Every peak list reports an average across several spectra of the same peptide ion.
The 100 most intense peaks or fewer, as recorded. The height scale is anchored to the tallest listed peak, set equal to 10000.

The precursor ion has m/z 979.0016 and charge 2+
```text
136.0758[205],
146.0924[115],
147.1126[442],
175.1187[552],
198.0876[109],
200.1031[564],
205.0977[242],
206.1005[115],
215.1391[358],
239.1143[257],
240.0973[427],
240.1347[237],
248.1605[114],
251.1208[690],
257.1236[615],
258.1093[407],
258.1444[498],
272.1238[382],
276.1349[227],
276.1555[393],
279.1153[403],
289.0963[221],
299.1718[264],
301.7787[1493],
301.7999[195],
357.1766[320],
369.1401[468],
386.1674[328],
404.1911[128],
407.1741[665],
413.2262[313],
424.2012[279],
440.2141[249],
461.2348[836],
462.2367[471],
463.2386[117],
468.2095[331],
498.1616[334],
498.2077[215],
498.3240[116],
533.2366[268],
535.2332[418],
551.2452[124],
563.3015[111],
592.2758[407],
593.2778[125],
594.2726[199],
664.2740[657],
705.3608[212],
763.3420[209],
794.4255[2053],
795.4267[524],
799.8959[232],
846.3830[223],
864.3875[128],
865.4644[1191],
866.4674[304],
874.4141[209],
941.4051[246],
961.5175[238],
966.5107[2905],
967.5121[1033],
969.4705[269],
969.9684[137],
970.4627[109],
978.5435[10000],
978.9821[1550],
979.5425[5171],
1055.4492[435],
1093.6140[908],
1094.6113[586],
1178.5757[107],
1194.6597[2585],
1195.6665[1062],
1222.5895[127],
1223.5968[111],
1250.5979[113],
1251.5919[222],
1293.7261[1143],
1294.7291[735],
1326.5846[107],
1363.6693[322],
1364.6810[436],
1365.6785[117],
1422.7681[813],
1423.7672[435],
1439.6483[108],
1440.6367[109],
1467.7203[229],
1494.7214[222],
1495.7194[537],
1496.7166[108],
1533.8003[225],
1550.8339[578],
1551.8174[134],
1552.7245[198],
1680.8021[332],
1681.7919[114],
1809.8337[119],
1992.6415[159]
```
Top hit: MFQQEVTI[Methyl]TAPNGLHTR (0.99)
Mods: methylation on I8 | Formula: C85H137N25O26S | From protein: Phosphocarrier protein HPr (ptsH, P0AA04) | Residues: 1-17 | Order taken from the database: M1-F2, P11-L14, H15-T16
Identified fragments:
mz,ion
175.1187,y1
413.2262,y3
794.4255,y7
865.4644,y8
966.5107,y9
1093.6140,y10
1194.6597,y11
1293.7261,y12
1422.7681,y13
1550.8339,y14
279.1153,b2
407.1741,b3
535.2332,b4
664.2740,b5
763.3420,b6
864.3875,b7
1533.8003,y14-NH3
846.3830,b7-H2O
251.1208,a2
239.1143,internal HT
240.0973,internal QE-H2O
257.1236,internal QQ
258.1093,internal QE
276.1349,internal FQ
357.1766,internal QEV
386.1674,internal QQE
404.1911,internal FQQ
533.2366,internal FQQE
795.4267,y7 iso1
866.4674,y8 iso1
967.5121,y9 iso1
1094.6113,y10 iso1
1195.6665,y11 iso1
1294.7291,y12 iso1
1423.7672,y13 iso1
1551.8174,y14 iso1

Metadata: In terms of species, the sample is from Escherichia coli. Precursor fragmentation: HCD.